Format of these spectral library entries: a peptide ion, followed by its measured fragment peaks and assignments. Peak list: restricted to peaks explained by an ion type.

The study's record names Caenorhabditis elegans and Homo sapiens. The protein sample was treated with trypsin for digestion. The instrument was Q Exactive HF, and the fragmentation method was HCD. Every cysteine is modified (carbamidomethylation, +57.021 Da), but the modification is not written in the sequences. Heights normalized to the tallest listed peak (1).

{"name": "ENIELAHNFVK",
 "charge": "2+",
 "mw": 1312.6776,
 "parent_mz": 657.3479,
 "mz": [102.056, 110.072, 120.081, 129.103, 130.087, 147.113, 200.139, 215.140, 216.099, 226.083, 227.067, 228.134, 243.134, 244.093, 246.181, 252.110, 339.167, 357.176, 399.178, 468.205, 507.293, 644.354, 715.391, 828.478, 939.504, 957.514],
 "RelativeIntensity": [0.411, 0.578, 0.462, 0.547, 0.428, 0.681, 0.172, 0.133, 0.119, 0.559, 0.091, 0.109, 0.158, 1.000, 0.166, 0.122, 0.248, 0.162, 0.085, 0.138, 0.159, 0.244, 0.298, 0.257, 0.087, 0.272],
 "label": ["a1", "immonium H", "immonium F", "y1-H2O", "y1-NH3", "y1", "int. NI-CO", "int. IE-CO", "a2", "b2-H2O", "b2-NH3", "int. NI", "int. IE", "b2", "y2", "int. HN", "b3-H2O", "b3", "int. HNF", "b4-H2O", "y4", "y5", "y6", "y7", "y8-H2O", "y8"]}
Conf.: 0.99